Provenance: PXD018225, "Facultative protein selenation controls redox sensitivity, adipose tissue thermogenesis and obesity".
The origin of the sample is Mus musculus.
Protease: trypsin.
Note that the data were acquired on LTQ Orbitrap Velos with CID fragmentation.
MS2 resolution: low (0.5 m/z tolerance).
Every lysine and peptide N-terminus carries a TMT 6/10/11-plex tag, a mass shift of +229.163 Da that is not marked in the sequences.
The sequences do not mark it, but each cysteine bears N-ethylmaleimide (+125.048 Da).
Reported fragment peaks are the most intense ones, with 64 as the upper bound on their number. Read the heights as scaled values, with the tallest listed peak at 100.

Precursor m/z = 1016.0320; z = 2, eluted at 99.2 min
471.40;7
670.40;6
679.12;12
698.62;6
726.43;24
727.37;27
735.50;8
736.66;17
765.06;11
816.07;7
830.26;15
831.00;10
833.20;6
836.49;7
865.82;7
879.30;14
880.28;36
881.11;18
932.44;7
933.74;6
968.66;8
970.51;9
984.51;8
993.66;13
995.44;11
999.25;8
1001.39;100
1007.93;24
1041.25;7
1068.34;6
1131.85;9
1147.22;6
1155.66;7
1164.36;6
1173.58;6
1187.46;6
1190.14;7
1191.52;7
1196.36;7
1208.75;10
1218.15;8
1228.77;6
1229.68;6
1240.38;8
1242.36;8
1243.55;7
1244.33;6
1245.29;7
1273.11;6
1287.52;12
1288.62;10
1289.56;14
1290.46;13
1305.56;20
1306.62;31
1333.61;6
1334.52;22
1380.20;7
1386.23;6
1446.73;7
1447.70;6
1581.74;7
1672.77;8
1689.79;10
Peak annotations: y5 726.43 | y7 +ED 970.51 | y10 +FSE 1333.61 | y11 +I 1446.73 | b2 +IQ 471.40 | b4 +NI 698.62 | b6 +FS 932.44 | b9 +EED 1305.56 | b8-NH3 1173.58 | b9-H2O 1287.52 | a4 670.40 | prec-NH3^2 1007.93 | y11 isotope 1447.70
Rank 1: IQNIFSEEDFQLYR
Reliability: 95%
Calculated mass: 2030.0312 Da; Mass error: +9.0 ppm; Cleavages seen: 6 of 13; Species: Mus musculus